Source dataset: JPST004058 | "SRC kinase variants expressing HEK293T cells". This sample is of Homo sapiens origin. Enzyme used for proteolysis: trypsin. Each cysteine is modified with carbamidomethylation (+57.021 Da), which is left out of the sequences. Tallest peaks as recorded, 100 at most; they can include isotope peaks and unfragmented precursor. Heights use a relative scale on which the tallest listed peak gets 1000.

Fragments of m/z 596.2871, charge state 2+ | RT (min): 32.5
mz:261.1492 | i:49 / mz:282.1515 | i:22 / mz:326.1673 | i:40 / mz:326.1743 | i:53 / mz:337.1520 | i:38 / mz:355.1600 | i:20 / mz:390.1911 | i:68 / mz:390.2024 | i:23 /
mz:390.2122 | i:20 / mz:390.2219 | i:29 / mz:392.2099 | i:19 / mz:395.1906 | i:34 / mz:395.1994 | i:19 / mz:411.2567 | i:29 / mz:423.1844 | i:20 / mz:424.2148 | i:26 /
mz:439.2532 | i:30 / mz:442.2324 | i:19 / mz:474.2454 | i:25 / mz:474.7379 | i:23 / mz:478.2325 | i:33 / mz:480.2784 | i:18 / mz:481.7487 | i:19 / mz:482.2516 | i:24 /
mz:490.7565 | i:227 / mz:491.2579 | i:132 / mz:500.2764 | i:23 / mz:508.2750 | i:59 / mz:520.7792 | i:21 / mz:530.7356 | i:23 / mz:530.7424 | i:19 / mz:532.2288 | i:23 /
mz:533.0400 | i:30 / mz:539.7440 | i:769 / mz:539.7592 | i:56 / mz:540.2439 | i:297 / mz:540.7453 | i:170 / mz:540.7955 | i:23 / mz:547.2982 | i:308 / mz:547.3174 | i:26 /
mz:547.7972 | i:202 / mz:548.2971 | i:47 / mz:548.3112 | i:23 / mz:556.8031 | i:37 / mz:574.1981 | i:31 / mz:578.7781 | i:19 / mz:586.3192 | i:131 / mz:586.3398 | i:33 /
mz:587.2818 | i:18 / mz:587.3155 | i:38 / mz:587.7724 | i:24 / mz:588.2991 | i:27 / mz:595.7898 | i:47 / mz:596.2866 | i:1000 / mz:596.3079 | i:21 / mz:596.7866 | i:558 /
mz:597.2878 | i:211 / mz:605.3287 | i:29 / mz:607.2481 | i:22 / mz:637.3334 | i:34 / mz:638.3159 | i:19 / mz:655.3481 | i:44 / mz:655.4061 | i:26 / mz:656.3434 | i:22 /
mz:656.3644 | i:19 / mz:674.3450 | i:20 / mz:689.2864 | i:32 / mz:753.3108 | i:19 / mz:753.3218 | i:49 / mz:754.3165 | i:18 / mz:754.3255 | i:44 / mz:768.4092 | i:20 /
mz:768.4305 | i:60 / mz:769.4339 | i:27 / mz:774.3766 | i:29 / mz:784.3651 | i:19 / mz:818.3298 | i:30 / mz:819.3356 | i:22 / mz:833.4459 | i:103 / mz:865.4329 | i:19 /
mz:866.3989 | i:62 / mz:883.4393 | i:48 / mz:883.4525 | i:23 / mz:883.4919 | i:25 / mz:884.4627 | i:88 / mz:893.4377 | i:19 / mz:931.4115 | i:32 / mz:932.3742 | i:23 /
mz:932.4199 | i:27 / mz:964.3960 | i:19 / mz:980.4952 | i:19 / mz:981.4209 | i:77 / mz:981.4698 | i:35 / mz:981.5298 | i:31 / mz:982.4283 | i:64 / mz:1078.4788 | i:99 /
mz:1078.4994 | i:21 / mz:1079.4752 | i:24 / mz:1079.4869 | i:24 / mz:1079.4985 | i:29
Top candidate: LPDLS(ph)PVENK
Assignment confidence: very high, 99%
Modified residues: phosphorylation on S5; Precursor error: +1.0 ppm; Backbone bonds with an ion: 7 of 9; From protein: Protein PRRC2C (PRRC2C, Q9Y520); Taxon: Homo sapiens; Stretches of unproven order: P6-V7, N9-K10
Identified fragments:
326.1673 internal PDL
326.1743 b3+
390.2024 y3+
411.2567 a4+
439.2532 b4+
442.2324 y8-H3PO4++
490.7565 y9-H3PO4++
491.2579 y9-H3PO4++ 13C
508.2750 b5-H3PO4+
530.7424 y9-H2O++
539.7440 y9++
540.2439 y9++ 13C
540.7453 y9++ 13C2
547.2982 p-H3PO4++
547.7972 p-H3PO4++ 13C
548.2971 p-H3PO4++ 13C2
586.3192 y5+
587.2818 p-H2O++
587.7724 p-NH3++
596.2866 p++
596.7866 p++ 13C
597.2878 p++ 13C2
605.3287 b6-H3PO4+
655.3481 y6-H3PO4+
689.2864 internal PDLS(ph)PV
753.3218 y6+
754.3255 y6+ 13C
768.4305 y7-H3PO4+
769.4339 y7-H3PO4+ 13C
784.3651 b7-H2O+
833.4459 b8-H3PO4+
866.3989 y7+
883.4525 y8-H3PO4+
931.4115 b8+
932.4199 b8+ 13C
964.3960 y8-NH3+
980.4952 y9-H3PO4+
981.4209 y8+
982.4283 y8+ 13C
1078.4788 y9+
1079.4752 y9+ 13C
1079.4869 y9+ 13C